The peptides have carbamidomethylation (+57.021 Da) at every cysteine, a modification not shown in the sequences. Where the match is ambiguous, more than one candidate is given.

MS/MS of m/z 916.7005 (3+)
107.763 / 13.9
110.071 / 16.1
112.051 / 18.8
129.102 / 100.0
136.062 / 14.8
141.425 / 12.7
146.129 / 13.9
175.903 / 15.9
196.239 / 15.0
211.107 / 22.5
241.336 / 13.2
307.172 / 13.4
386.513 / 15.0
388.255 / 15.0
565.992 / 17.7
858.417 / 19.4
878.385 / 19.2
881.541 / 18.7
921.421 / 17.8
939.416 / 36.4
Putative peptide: no confident match
Neutral mass: 2747.080 Da

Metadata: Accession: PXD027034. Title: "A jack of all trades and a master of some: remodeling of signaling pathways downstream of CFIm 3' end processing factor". Sample origin: Homo sapiens. Recorded for this sample: material: cultured cells (cell line). Acquisition was done on Q Exactive HF.